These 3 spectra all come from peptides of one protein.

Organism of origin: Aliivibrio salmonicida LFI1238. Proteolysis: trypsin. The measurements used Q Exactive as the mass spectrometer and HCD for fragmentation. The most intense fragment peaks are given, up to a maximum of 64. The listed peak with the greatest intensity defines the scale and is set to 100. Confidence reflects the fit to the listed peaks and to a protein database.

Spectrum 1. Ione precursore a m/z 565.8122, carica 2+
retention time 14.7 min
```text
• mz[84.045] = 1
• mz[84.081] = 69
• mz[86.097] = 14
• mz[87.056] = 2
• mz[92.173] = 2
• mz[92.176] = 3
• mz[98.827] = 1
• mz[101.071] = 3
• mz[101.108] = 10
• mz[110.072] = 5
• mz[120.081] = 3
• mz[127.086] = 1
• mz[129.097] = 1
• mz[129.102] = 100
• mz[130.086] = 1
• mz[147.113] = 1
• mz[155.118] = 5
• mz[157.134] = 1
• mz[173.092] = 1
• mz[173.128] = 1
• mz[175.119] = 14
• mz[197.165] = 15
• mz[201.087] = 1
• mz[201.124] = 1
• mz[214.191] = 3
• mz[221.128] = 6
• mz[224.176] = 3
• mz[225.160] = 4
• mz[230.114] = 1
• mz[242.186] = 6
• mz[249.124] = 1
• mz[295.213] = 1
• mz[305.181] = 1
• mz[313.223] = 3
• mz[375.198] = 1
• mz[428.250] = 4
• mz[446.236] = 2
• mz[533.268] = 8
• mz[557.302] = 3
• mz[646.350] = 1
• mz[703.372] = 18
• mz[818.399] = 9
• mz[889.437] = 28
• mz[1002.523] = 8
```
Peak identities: y(1) 175.119, y(3) 375.198, y(4) 446.236, y(5) 533.268, y(6) 646.350, y(7) 703.372, y(8) 818.399, y(9) 889.437, y(10) 1002.523, b(2) 242.186, b(3) 313.223, b(4) 428.250, b(2)-H2O 224.176, b(2)-NH3 225.160, b(3)-H2O 295.213, a(1) 101.108, a(2) 214.191, parent-NH3^2 557.302, internal SAA 230.114, Imm-E-H2O 84.045, Imm-K-NH3 84.081, Imm-L/I 86.097
Suggested sequence: KIADGLSAAER, probability 0.99

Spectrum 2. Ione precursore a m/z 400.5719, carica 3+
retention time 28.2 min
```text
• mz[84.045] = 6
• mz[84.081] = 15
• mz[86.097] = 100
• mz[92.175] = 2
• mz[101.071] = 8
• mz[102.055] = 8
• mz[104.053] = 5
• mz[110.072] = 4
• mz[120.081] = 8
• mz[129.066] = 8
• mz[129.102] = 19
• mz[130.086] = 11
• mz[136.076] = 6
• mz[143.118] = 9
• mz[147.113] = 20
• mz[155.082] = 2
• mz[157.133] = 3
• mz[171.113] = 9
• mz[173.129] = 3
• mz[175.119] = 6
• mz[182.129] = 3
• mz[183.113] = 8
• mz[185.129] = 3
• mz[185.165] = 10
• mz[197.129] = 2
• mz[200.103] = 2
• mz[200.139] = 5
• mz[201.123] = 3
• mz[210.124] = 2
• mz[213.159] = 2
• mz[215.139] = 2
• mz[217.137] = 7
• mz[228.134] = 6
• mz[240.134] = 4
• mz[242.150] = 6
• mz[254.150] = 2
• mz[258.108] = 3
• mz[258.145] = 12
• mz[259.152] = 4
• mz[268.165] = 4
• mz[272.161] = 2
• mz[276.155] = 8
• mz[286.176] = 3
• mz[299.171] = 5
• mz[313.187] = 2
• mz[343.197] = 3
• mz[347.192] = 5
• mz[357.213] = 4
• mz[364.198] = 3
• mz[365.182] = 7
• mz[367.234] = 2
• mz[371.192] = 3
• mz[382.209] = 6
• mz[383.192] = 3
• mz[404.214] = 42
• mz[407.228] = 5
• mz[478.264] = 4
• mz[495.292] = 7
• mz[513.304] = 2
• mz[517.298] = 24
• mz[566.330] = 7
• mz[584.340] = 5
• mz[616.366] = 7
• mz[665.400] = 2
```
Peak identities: y(1) 147.113, y(2) 276.155, y(3) 347.192, y(4) 404.214, y(5) 517.298, y(5)^2 259.152, y(6) 616.366, b(2) 228.134, b(3) 299.171, b(5) 513.304, b(6) 584.340, y(1)-H2O 129.102, y(1)-NH3 130.086, y(2)-H2O 258.145, b(2)-H2O 210.124, b(4)-H2O 382.209, b(4)-NH3 383.192, b(5)-H2O 495.292, b(6)-H2O 566.330, b(7)-H2O 665.400, a(1) 101.071, a(2) 200.139, internal GA 129.066, internal VA-CO 143.118, internal LA-CO 157.133, internal VA 171.113, internal LA 185.129, internal VI-CO 185.165, internal TL-H2O 197.129, internal VI 213.159, internal TL 215.139, internal IGA 242.150, internal VAT-H2O 254.150, internal GAE 258.108, internal ATL-H2O 268.165, internal VAT 272.161, internal ATL 286.176, internal ATLA 357.213, internal IGAE 371.192, Imm-E-H2O 84.045, Imm-K-NH3 84.081, Imm-L/I 86.097, Imm-E 102.055
Suggested sequence: QVATLAVIGAEK, probability 0.99

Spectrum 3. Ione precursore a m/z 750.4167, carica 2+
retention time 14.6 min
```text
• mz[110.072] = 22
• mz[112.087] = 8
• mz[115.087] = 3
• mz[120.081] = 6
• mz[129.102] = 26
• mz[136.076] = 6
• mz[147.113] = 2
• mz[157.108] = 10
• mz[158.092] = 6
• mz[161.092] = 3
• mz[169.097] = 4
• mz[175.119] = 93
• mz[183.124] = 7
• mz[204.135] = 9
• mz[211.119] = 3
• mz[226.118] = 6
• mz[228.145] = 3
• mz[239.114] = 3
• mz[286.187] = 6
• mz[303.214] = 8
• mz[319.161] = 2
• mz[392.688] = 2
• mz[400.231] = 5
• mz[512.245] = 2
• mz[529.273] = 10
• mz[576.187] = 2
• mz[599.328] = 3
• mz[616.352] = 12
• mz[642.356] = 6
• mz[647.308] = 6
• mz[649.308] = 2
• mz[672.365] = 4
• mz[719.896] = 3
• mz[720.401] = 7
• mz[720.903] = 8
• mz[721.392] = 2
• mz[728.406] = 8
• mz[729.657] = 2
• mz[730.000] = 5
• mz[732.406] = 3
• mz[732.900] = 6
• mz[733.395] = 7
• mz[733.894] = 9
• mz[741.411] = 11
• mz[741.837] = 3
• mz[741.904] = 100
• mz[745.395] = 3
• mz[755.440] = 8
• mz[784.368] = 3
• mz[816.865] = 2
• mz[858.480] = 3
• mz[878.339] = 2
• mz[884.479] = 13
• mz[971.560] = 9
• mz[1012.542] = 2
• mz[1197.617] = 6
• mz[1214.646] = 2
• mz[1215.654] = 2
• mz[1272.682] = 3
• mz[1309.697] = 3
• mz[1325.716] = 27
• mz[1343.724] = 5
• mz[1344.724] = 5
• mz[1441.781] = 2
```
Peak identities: y(1) 175.119, y(2) 303.214, y(5) 616.352, y(6) 745.395, y(7) 858.480, y(8) 971.560, y(11) 1272.682, y(12) 1343.724, y(12)^2 672.365, b(2) 228.145, b(4) 400.231, b(5) 529.273, b(6) 642.356, b(7) 755.440, b(8) 884.479, b(9) 1012.542, b(11) 1197.617, b(12) 1325.716, y(1)-H2O 157.108, y(1)-NH3 158.092, y(2)-NH3 286.187, y(5)-NH3 599.328, b(2)-NH3 211.119, b(5)-NH3 512.245, parent-H2O^2 741.411, parent-NH3^2 741.904, Imm-R-NH3 112.087, y(12)+i 1344.724
Suggested sequence: RAATEIIEQANKR, probability 0.99

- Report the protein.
  ATP synthase subunit b (atpF, B6EHU1).

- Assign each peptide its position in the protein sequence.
  KIADGLSAAER (39-49), RAATEIIEQANKR (70-82), QVATLAVIGAEK (123-134).

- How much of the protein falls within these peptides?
  The peptides cover 36 of the 156 residues, i.e. 23%.